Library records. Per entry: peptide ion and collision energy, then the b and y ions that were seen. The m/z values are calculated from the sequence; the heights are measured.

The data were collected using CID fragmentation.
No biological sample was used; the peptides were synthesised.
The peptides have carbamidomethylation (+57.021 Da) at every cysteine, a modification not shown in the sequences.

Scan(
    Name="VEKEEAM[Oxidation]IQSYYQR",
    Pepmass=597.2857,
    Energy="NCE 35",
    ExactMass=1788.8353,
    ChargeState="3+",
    mz=np.array([175.119, 229.118, 233.624, 303.178, 315.156, 343.671, 357.213, 358.672, 417.189, 422.701, 466.241, 473.731, 479.243, 486.256, 537.760, 552.761, 581.276, 588.279, 615.298, 629.304, 652.801, 662.808, 686.336, 716.336, 717.322, 744.340, 781.369, 808.369, 833.371, 844.395, 845.891, 946.455, 957.479, 1074.514, 1104.514, 1161.546, 1324.609, 1433.637, 1487.672]),
    relInt=np.array([9, 69, 8, 62, 18, 3, 30, 26, 213, 95, 296, 214, 170, 36, 461, 51, 214, 68, 81, 308, 16, 116, 82, 1000, 363, 46, 359, 83, 321, 366, 171, 146, 96, 28, 1, 10, 3, 1, 1]),
    ann=["y1", "b2", "y3(2+)", "y2", "y4(2+)", "b6(2+)", "b3", "y5(2+)", "b7(2+)", "y6(2+)", "y3", "b8(2+)", "y7(2+)", "b4", "b9(2+)", "y8(2+)", "b10(2+)", "y9(2+)", "b5", "y4", "y10(2+)", "b11(2+)", "b6", "y5", "y11(2+)", "b12(2+)", "y12(2+)", "b13(2+)", "b7", "y6", "y13(2+)", "b8", "y7", "b9", "y8", "b10", "b11", "y11", "b12"]
)

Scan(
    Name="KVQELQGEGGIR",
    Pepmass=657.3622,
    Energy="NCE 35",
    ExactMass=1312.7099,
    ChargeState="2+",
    mz=np.array([228.171, 288.203, 345.224, 356.229, 358.688, 402.246, 415.230, 485.254, 485.272, 531.289, 543.781, 570.306, 588.310, 593.315, 598.356, 716.369, 726.414, 783.436, 829.453, 912.479, 958.495, 969.500, 1026.521, 1086.554, 1139.605, 1185.622]),
    relInt=np.array([93, 21, 43, 66, 4, 596, 11, 92, 92, 123, 58, 65, 1000, 92, 272, 776, 194, 25, 755, 292, 693, 30, 33, 921, 120, 526]),
    ann=["b2", "y2", "y3", "b3", "y7(2+)", "y4", "y8(2+)", "b9(2+)", "b4", "y5", "y10(2+)", "b11(2+)", "y6", "y11(2+)", "b5", "y7", "b6", "b7", "y8", "b8", "y9", "b9", "b10", "y10", "b11", "y11"]
)

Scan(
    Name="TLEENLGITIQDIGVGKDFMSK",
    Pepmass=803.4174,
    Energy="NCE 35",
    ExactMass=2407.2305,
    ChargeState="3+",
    mz=np.array([234.145, 314.144, 344.182, 365.185, 378.191, 456.236, 473.224, 484.747, 512.254, 541.289, 587.267, 627.281, 662.832, 700.351, 719.374, 755.376, 757.373, 769.898, 812.397, 826.440, 854.951, 870.457, 891.486, 911.466, 911.493, 968.487, 968.514, 971.504, 1022.534, 1033.035, 1081.571, 1084.589, 1097.557, 1131.570, 1196.598, 1212.647, 1324.657, 1327.674, 1437.741, 1440.758, 1538.788, 1596.848]),
    relInt=np.array([3, 8, 19, 5, 3, 15, 24, 18, 18, 21, 26, 13, 43, 77, 60, 23, 34, 257, 17, 97, 695, 36, 15, 126, 126, 231, 231, 20, 10, 301, 35, 18, 1000, 23, 10, 7, 9, 5, 3, 8, 2, 1]),
    ann=["y2", "y5(2+)", "b3", "y3", "y6(2+)", "y8(2+)", "b4", "y9(2+)", "y4", "y10(2+)", "b5", "y5", "y12(2+)", "b6", "y13(2+)", "y6", "b7", "y14(2+)", "y7", "y15(2+)", "y16(2+)", "b8", "b17(2+)", "y8", "y17(2+)", "y9", "y18(2+)", "b9", "b19(2+)", "y19(2+)", "y10", "b10", "y20(2+)", "b21(2+)", "y11", "b11", "y12", "b12", "y13", "b13", "y14", "b15"]
)

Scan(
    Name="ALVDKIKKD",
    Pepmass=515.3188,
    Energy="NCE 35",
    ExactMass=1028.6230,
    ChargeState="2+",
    mz=np.array([185.128, 252.163, 262.140, 284.197, 316.211, 320.705, 373.724, 390.235, 399.224, 423.258, 448.800, 479.800, 503.319, 527.319, 631.414, 640.403, 746.441, 768.498, 845.509, 896.593]),
    relInt=np.array([129, 4, 171, 34, 30, 5, 26, 69, 83, 340, 1000, 158, 143, 41, 134, 177, 201, 175, 210, 21]),
    ann=["b2", "y4(2+)", "y2", "b3", "y5(2+)", "b6(2+)", "y6(2+)", "y3", "b4", "y7(2+)", "b8(2+)", "y8(2+)", "y4", "b5", "y5", "b6", "y6", "b7", "y7", "b8"]
)

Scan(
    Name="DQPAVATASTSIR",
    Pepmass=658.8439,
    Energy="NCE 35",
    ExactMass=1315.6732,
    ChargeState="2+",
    mz=np.array([244.093, 288.203, 317.680, 341.146, 368.203, 375.235, 412.183, 453.256, 476.283, 511.251, 537.301, 563.315, 582.288, 601.330, 634.352, 683.336, 735.400, 754.373, 806.437, 841.405, 905.505, 942.453, 976.542, 1029.485, 1073.595, 1142.569]),
    relInt=np.array([105, 16, 1, 10, 1, 48, 61, 1, 81, 255, 1000, 158, 89, 17, 111, 51, 168, 96, 492, 53, 106, 16, 25, 14, 496, 7]),
    ann=["b2", "y2", "y6(2+)", "b3", "y7(2+)", "y3", "b4", "y9(2+)", "y4", "b5", "y11(2+)", "y5", "b6", "y12(2+)", "y6", "b7", "y7", "b8", "y8", "b9", "y9", "b10", "y10", "b11", "y11", "b12"]
)

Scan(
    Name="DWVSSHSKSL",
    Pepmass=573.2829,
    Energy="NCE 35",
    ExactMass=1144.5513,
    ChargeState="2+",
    mz=np.array([219.134, 286.164, 302.114, 347.229, 373.196, 400.172, 401.182, 422.730, 434.261, 464.220, 488.214, 507.736, 515.769, 658.352, 712.305, 745.384, 799.337, 844.452, 927.432, 1014.464, 1030.532]),
    relInt=np.array([205, 39, 836, 65, 64, 19, 191, 227, 162, 143, 116, 924, 813, 183, 106, 1000, 84, 637, 514, 54, 1]),
    ann=["y2", "y5(2+)", "b2", "y3", "y7(2+)", "b7(2+)", "b3", "y8(2+)", "y4", "b8(2+)", "b4", "b9(2+)", "y9(2+)", "y6", "b6", "y7", "b7", "y8", "b8", "b9", "y9"]
)

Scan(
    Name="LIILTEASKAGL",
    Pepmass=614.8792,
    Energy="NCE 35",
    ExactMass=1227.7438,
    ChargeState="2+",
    mz=np.array([189.123, 227.175, 260.160, 273.666, 338.187, 340.259, 388.255, 388.711, 445.253, 453.344, 475.287, 485.303, 501.795, 520.821, 546.325, 549.332, 554.391, 558.337, 675.367, 683.434, 754.471, 776.415, 841.503, 889.499, 969.598, 1002.583, 1040.635, 1097.656, 1115.667]),
    relInt=np.array([152, 325, 251, 1, 3, 479, 641, 641, 17, 296, 601, 137, 229, 228, 667, 458, 263, 19, 550, 280, 311, 1000, 383, 487, 747, 483, 682, 410, 17]),
    ann=["y2", "b2", "y3", "y6(2+)", "y7(2+)", "b3", "y4", "y8(2+)", "y9(2+)", "b4", "y5", "b9(2+)", "y10(2+)", "b10(2+)", "y6", "b11(2+)", "b5", "y11(2+)", "y7", "b6", "b7", "y8", "b8", "y9", "b9", "y10", "b10", "b11", "y11"]
)

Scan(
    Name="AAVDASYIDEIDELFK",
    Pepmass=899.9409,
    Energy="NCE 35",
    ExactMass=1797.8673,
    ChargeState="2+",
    mz=np.array([294.181, 357.177, 407.265, 428.214, 504.748, 515.246, 536.308, 561.290, 651.335, 678.309, 686.338, 721.856, 764.419, 779.370, 791.393, 828.904, 864.422, 893.461, 906.420, 1008.488, 1035.463, 1121.573, 1148.547, 1263.574, 1284.636, 1371.668, 1392.617, 1442.705, 1505.701, 1557.732, 1652.769, 1656.800]),
    relInt=np.array([71, 42, 94, 77, 3, 73, 271, 30, 364, 167, 10, 25, 263, 48, 222, 185, 20, 69, 15, 1000, 129, 929, 194, 240, 501, 504, 113, 151, 136, 245, 138, 8]),
    ann=["y2", "b4", "y3", "b5", "y8(2+)", "b6", "y4", "y9(2+)", "y5", "b7", "y11(2+)", "y12(2+)", "y6", "y13(2+)", "b8", "y14(2+)", "y15(2+)", "y7", "b9", "y8", "b10", "y9", "b11", "b12", "y10", "y11", "b13", "y12", "b14", "y13", "b15", "y14"]
)

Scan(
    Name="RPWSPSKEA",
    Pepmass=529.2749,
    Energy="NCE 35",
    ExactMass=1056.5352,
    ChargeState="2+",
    mz=np.array([219.098, 254.161, 264.140, 266.142, 312.666, 347.193, 356.182, 402.698, 420.230, 434.225, 440.240, 451.224, 484.751, 618.309, 624.325, 711.357, 804.389, 839.452, 901.441]),
    relInt=np.array([41, 112, 4, 2, 5, 67, 9, 9, 133, 23, 229, 93, 1000, 36, 12, 284, 63, 391, 35]),
    ann=["y2", "b2", "b4(2+)", "y5(2+)", "b5(2+)", "y3", "b6(2+)", "y7(2+)", "b7(2+)", "y4", "b3", "y8(2+)", "b8(2+)", "y6", "b5", "b6", "y7", "b7", "y8"]
)

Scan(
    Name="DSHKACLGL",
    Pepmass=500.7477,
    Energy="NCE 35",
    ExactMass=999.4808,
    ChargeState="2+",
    mz=np.array([189.123, 203.066, 234.614, 270.132, 302.207, 331.189, 340.125, 350.148, 399.718, 406.690, 435.200, 443.234, 462.238, 468.220, 533.275, 539.257, 661.370, 699.288, 798.429, 812.372, 869.393, 885.461]),
    relInt=np.array([52, 10, 1, 2, 47, 12, 64, 13, 1000, 386, 225, 578, 45, 108, 42, 47, 260, 86, 61, 105, 31, 1]),
    ann=["y2", "b2", "b4(2+)", "b5(2+)", "y3", "y6(2+)", "b3", "b6(2+)", "y7(2+)", "b7(2+)", "b8(2+)", "y8(2+)", "y4", "b4", "y5", "b5", "y6", "b6", "y7", "b7", "b8", "y8"]
)

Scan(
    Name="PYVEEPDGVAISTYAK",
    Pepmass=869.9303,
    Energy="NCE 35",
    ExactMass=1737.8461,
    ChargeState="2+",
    mz=np.array([261.123, 360.192, 381.213, 455.256, 482.261, 489.234, 561.295, 569.293, 618.277, 625.817, 682.377, 690.338, 715.330, 739.872, 753.414, 821.404, 830.357, 852.483, 887.378, 909.504, 986.447, 1024.531, 1057.484, 1121.584, 1170.568, 1250.626, 1257.600, 1358.647, 1379.669, 1478.737, 1521.711, 1592.748, 1641.801]),
    relInt=np.array([52, 74, 16, 6, 16, 76, 10, 111, 258, 3, 44, 2, 11, 18, 137, 15, 59, 25, 7, 118, 59, 29, 36, 1000, 68, 187, 13, 7, 181, 123, 7, 8, 7]),
    ann=["b2", "b3", "y3", "y9(2+)", "y4", "b4", "y11(2+)", "y5", "b5", "y12(2+)", "y6", "y13(2+)", "b6", "y14(2+)", "y7", "y15(2+)", "b7", "y8", "b8", "y9", "b9", "y10", "b10", "y11", "b11", "y12", "b12", "b13", "y13", "y14", "b14", "b15", "y15"]
)

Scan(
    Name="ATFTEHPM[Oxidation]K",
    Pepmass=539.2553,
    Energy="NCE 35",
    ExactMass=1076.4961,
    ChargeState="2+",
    mz=np.array([173.092, 264.634, 294.148, 320.160, 329.155, 344.158, 379.679, 391.201, 421.208, 453.213, 466.203, 503.737, 528.260, 550.251, 657.302, 687.310, 758.350, 784.362, 905.419, 931.398, 1006.466]),
    relInt=np.array([42, 5, 41, 12, 11, 10, 35, 566, 210, 1000, 30, 358, 341, 25, 185, 370, 390, 13, 266, 92, 6]),
    ann=["b2", "y4(2+)", "y2", "b3", "y5(2+)", "b6(2+)", "y6(2+)", "y3", "b4", "y7(2+)", "b8(2+)", "y8(2+)", "y4", "b5", "y5", "b6", "y6", "b7", "y7", "b8", "y8"]
)

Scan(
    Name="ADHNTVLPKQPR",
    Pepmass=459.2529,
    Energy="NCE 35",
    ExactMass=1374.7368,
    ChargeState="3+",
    mz=np.array([162.569, 175.119, 187.071, 200.619, 219.590, 264.666, 270.114, 272.172, 313.193, 319.648, 324.130, 369.735, 376.190, 400.230, 419.269, 438.173, 469.793, 488.764, 526.814, 528.325, 539.221, 552.793, 595.344, 625.378, 638.289, 652.857, 738.462, 751.373, 837.531, 848.426, 938.578, 976.521, 1052.621]),
    relInt=np.array([3, 27, 35, 14, 14, 14, 6, 86, 901, 31, 89, 171, 37, 262, 33, 81, 60, 11, 545, 205, 66, 28, 421, 1000, 377, 63, 104, 237, 5, 2, 7, 5, 4]),
    ann=["b3(2+)", "y1", "b2", "y3(2+)", "b4(2+)", "y4(2+)", "b5(2+)", "y2", "y5(2+)", "b6(2+)", "b3", "y6(2+)", "b7(2+)", "y3", "y7(2+)", "b4", "y8(2+)", "b9(2+)", "y9(2+)", "y4", "b5", "b10(2+)", "y10(2+)", "y5", "b6", "y11(2+)", "y6", "b7", "y7", "b8", "y8", "b9", "y9"]
)